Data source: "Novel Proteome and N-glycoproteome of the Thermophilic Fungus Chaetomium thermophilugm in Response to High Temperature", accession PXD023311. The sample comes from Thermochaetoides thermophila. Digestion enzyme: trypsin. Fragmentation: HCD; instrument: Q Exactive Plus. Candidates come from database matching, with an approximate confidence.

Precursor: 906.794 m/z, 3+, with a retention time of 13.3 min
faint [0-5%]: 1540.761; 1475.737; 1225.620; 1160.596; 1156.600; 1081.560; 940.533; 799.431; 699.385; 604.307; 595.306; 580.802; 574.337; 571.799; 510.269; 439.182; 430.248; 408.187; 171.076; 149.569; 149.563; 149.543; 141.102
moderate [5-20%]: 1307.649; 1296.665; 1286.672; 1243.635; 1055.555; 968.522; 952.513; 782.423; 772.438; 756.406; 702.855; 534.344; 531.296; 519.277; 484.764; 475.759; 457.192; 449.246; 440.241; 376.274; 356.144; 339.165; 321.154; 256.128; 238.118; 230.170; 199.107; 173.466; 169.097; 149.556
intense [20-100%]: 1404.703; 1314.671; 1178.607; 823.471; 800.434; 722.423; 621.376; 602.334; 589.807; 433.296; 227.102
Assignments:
376.274 → y1 +K[TMT6plex]
433.296 → y2 +G
534.344 → y3 +T
621.376 → y4 +S
722.423 → y5 +T
823.471 → y6 +T
952.513 → y7 +E
1081.560 → y8 +E
1178.607 → y9 +P
589.807 → y9(2+)
1307.649 → y10 +E
1404.703 → y11 +P
702.855 → y11(2+)
1475.737 → y12 +A
430.248 → b2 +[TMT6plex]-AE
531.296 → b3 +T
602.334 → b4 +A
699.385 → b5 +P
800.434 → b6 +T
968.522 → b8 +PA
1055.555 → b9 +S
1156.600 → b10 +T
1243.635 → b11 +S
1314.671 → b12 +A
1540.761 → b14 +PE
1160.596 → y9-18
580.802 → y9-18(2+)
782.423 → b6-18
1225.620 → b11-18
1296.665 → b12-18
574.337 → a4
772.438 → a6
940.533 → a8
1286.672 → a12
141.102 → internal AP-28
169.097 → internal AP
199.107 → internal PT
227.102 → internal PE
238.118 → internal PAS-18
256.128 → internal PAS
356.144 → internal EPE
457.192 → internal PEET
230.170 → cleaved tag
Proposed sequence: [TMT6plex]-AETAPTPASTSAPEPEETTSTGK[TMT6plex]
Conf.: secure
Cleavages seen: 20 of 22; Protein match: Dihydrolipoyllysine-residue acetyltransferase component of pyruvate dehydrogenase complex, mitochondrial (CTHT_0032020, G0S4X6); Location: 145-167; Order taken from the database: A1-E2, P7-A8